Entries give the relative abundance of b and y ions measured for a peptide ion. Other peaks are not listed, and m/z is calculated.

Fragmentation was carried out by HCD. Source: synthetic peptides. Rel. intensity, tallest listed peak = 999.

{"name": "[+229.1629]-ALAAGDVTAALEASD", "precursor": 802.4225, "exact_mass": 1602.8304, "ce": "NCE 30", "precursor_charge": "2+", "MZ": [1070.604, 827.482, 728.414, 999.567, 928.530, 221.077, 1183.688, 556.366, 1312.731, 301.207, 485.328, 134.045, 414.291, 613.387], "height": [999, 726, 681, 454, 363, 272, 227, 182, 182, 136, 136, 91, 91, 91], "assignment": ["b(10)", "b(7)", "b(6)", "b(9)", "b(8)", "y(2)", "b(11)", "b(4)", "b(12)", "b(1)", "b(3)", "y(1)", "b(2)", "b(5)"]}

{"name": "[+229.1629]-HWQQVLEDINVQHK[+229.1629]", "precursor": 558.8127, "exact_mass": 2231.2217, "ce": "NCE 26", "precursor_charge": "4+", "MZ": [662.875, 405.216, 454.751, 606.333, 712.409, 341.187, 376.276, 541.811, 776.438, 513.335, 633.327, 367.229, 681.367, 484.298, 553.308, 641.393, 511.293, 746.891, 809.426, 257.171, 427.756, 575.814, 277.158, 370.734, 689.869, 854.505, 908.494], "height": [999, 881, 470, 470, 411, 323, 235, 235, 235, 206, 206, 176, 176, 147, 147, 118, 88, 88, 88, 59, 59, 59, 29, 29, 29, 29, 29], "assignment": ["y(9)++", "b(4)++", "b(5)++", "y(8)++", "y(10)++", "b(3)++", "y(1)", "y(7)++", "y(11)++", "y(2)", "b(8)++", "b(1)", "b(3)", "y(6)++", "b(2)", "y(3)", "b(6)++", "b(10)++", "b(4)", "y(2)++", "y(5)++", "b(7)++", "b(2)++", "y(4)++", "b(9)++", "y(5)", "b(5)"]}

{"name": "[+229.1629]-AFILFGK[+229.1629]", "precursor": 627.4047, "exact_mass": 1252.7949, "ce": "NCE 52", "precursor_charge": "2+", "MZ": [301.207, 448.276, 561.360, 433.297, 376.276, 580.366, 674.444, 693.450], "height": [999, 729, 190, 150, 80, 80, 40, 30], "assignment": ["b(1)", "b(2)", "b(3)", "y(2)", "y(1)", "y(3)", "b(4)", "y(4)"]}

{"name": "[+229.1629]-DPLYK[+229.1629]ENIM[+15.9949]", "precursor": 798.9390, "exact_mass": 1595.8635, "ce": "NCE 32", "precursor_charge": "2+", "MZ": [345.197, 659.874, 716.416, 602.853, 1252.681, 538.331, 718.397, 555.334, 626.844, 166.053, 879.481, 1042.544, 279.137, 442.250, 1318.741, 1204.698, 1075.655, 1155.628], "height": [999, 829, 619, 280, 240, 130, 130, 120, 50, 40, 40, 40, 30, 30, 30, 20, 10, 10], "assignment": ["b(1)", "b(7)++", "b(8)++", "b(6)++", "y(8)", "b(5)++", "b(4)", "b(3)", "y(8)++", "y(1)", "y(5)", "y(6)", "y(2)", "b(2)", "b(7)", "b(6)", "b(5)", "y(7)"]}

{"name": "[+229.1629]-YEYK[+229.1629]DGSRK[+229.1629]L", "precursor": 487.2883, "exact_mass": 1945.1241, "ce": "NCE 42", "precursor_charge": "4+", "MZ": [395.261, 579.316, 522.276, 489.360, 393.234, 521.802, 607.827, 132.102, 475.626, 631.403, 651.343, 685.339, 323.234, 452.774, 486.598, 518.640, 729.393, 789.514, 366.750], "height": [999, 450, 210, 200, 110, 90, 50, 40, 40, 40, 40, 40, 20, 20, 20, 20, 20, 20, 10], "assignment": ["y(5)++", "b(5)++", "b(2)", "y(2)", "b(1)", "b(4)++", "b(6)++", "y(1)", "y(8)+++", "y(7)++", "b(7)++", "b(3)", "y(3)++", "y(6)++", "b(8)+++", "y(9)+++", "b(8)++", "y(5)", "y(4)++"]}

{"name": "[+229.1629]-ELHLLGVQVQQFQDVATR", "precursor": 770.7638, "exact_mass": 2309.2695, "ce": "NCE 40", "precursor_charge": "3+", "MZ": [305.182, 609.356, 472.297, 446.776, 361.724, 446.272, 722.440, 359.213, 1092.543, 175.119, 836.426, 892.545, 964.485, 1191.612, 418.266, 835.524, 347.204, 561.299, 689.358, 496.311, 560.340, 991.614, 1319.670, 276.167, 1475.760, 1119.672, 609.874, 1418.739, 1588.844], "height": [999, 979, 579, 539, 400, 380, 250, 210, 190, 180, 180, 160, 150, 150, 120, 110, 100, 100, 100, 80, 80, 80, 70, 50, 50, 30, 20, 10, 10], "assignment": ["b(3)++", "b(3)", "b(2)", "b(6)++", "b(4)++", "y(4)", "b(4)", "b(1)", "y(9)", "y(1)", "y(7)", "b(6)", "y(8)", "y(10)", "b(5)++", "b(5)", "y(3)", "y(5)", "y(6)", "b(7)++", "b(8)++", "b(7)", "y(11)", "y(2)", "y(13)", "b(8)", "b(9)++", "y(12)", "y(14)"]}

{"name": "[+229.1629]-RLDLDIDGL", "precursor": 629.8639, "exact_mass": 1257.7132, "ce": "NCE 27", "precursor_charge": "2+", "MZ": [535.806, 421.750, 564.317, 478.292, 614.382, 189.123, 842.493, 132.102, 304.150, 645.345, 1070.604, 364.237, 955.577, 417.234, 1127.626], "height": [999, 519, 140, 80, 60, 50, 40, 30, 30, 30, 30, 20, 20, 10, 10], "assignment": ["b(7)++", "b(5)++", "b(8)++", "b(6)++", "b(3)", "y(2)", "b(5)", "y(1)", "y(3)", "y(6)", "b(7)", "b(4)++", "b(6)", "y(4)", "b(8)"]}

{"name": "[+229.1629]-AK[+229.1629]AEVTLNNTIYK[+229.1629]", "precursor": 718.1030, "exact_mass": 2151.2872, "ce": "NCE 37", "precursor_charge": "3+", "MZ": [539.339, 529.834, 429.776, 643.398, 376.276, 652.423, 700.419, 479.310, 586.376, 753.471, 981.557, 867.514, 750.943, 858.545, 1058.661, 957.613, 1094.641, 1195.688, 365.255, 1171.745, 1285.788, 301.207, 329.736, 658.465, 807.485, 1399.831, 889.017, 926.551, 1294.757], "height": [999, 839, 649, 579, 440, 440, 410, 400, 360, 270, 250, 200, 190, 160, 140, 120, 70, 60, 50, 50, 50, 40, 40, 40, 40, 30, 20, 20, 20], "assignment": ["y(2)", "b(6)++", "b(4)++", "b(8)++", "y(1)", "y(3)", "b(9)++", "b(5)++", "b(7)++", "y(4)", "y(6)", "y(5)", "b(10)++", "b(4)", "b(6)", "b(5)", "y(7)", "y(8)", "b(3)++", "b(7)", "b(8)", "b(1)", "b(2)++", "b(2)", "b(11)++", "b(9)", "b(12)++", "y(12)++", "y(9)"]}

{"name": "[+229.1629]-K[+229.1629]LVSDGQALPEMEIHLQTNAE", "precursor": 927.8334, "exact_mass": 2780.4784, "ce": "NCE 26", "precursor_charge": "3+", "MZ": [685.924, 629.382, 501.323, 1411.652, 593.863, 706.330, 798.972, 812.390, 929.013, 1054.085, 1370.841, 985.555, 1110.627, 1174.656, 434.188, 562.247, 864.492, 1257.757, 148.060], "height": [999, 470, 220, 220, 118, 73, 73, 73, 73, 73, 73, 59, 44, 44, 29, 29, 29, 29, 15], "assignment": ["b(9)++", "b(8)++", "b(5)++", "y(12)", "b(7)++", "y(12)++", "b(11)++", "y(7)", "b(13)++", "b(15)++", "b(9)", "b(14)++", "b(16)++", "b(17)++", "y(4)", "y(5)", "b(12)++", "b(8)", "y(1)"]}

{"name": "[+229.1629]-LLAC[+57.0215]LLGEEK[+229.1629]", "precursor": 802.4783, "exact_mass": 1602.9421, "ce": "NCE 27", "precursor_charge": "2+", "MZ": [691.382, 343.254, 456.338, 913.574, 527.375, 376.276, 804.466, 800.490, 505.318, 1261.702, 1148.618, 1077.581, 687.406, 917.551, 1099.638, 1228.681, 634.361, 970.596], "height": [999, 969, 809, 689, 639, 619, 599, 559, 539, 470, 450, 390, 340, 250, 230, 230, 200, 150], "assignment": ["y(4)", "b(1)", "b(2)", "b(6)", "b(3)", "y(1)", "y(5)", "b(5)", "y(2)", "y(9)", "y(8)", "y(7)", "b(4)", "y(6)", "b(8)", "b(9)", "y(3)", "b(7)"]}

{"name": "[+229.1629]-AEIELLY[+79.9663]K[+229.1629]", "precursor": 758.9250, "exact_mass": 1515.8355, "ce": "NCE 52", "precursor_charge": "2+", "MZ": [430.250, 301.207, 672.377, 543.334, 376.276, 785.461, 619.305, 732.389, 845.474, 898.545], "height": [999, 569, 420, 240, 170, 60, 40, 30, 10, 10], "assignment": ["b(2)", "b(1)", "b(4)", "b(3)", "y(1)", "b(5)", "y(2)", "y(3)", "y(4)", "b(6)"]}

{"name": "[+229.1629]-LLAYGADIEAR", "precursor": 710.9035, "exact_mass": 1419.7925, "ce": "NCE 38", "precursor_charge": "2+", "MZ": [246.156, 488.283, 343.254, 933.524, 456.338, 527.375, 175.119, 1078.553, 965.469, 690.439, 894.432, 731.368, 747.460, 1175.651, 818.497, 1046.608, 375.199, 1246.688, 603.310, 674.347], "height": [999, 899, 809, 689, 529, 470, 460, 340, 310, 210, 180, 150, 150, 120, 90, 90, 60, 50, 40, 30], "assignment": ["y(2)", "y(4)", "b(1)", "b(7)", "b(2)", "b(3)", "y(1)", "y(10)", "y(9)", "b(4)", "y(8)", "y(7)", "b(5)", "b(9)", "b(6)", "b(8)", "y(3)", "b(10)", "y(5)", "y(6)"]}

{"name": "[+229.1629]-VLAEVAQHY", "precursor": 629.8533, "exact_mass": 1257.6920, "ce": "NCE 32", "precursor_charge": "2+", "MZ": [940.567, 812.508, 642.402, 319.140, 741.471, 539.316, 513.360, 329.239, 442.323, 518.236, 447.199, 617.304, 930.468, 817.384, 746.347], "height": [999, 869, 819, 799, 699, 210, 170, 150, 120, 70, 40, 40, 30, 20, 10], "assignment": ["b(7)", "b(6)", "b(4)", "y(2)", "b(5)", "b(8)++", "b(3)", "b(1)", "b(2)", "y(4)", "y(3)", "y(5)", "y(8)", "y(7)", "y(6)"]}

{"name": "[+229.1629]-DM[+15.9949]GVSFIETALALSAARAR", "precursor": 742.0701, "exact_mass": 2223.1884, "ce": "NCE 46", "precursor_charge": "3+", "MZ": [175.119, 882.423, 735.354, 345.197, 648.322, 815.485, 549.254, 631.363, 246.156, 500.307, 550.830, 744.448, 615.352, 928.569, 995.507, 745.428, 464.788, 1100.653, 492.233, 544.331, 999.606, 408.246, 671.894, 1229.696, 316.185, 372.727], "height": [999, 839, 826, 733, 519, 466, 413, 386, 293, 226, 213, 213, 186, 186, 173, 160, 146, 146, 133, 133, 133, 107, 93, 93, 80, 80], "assignment": ["y(1)", "b(6)", "b(5)", "b(1)", "b(4)", "y(8)", "b(3)", "y(6)", "y(2)", "y(10)++", "y(11)++", "y(7)", "y(12)++", "y(9)", "b(7)", "y(14)++", "y(9)++", "y(11)", "b(2)", "y(5)", "y(10)", "y(8)++", "y(13)++", "y(12)", "y(6)++", "y(7)++"]}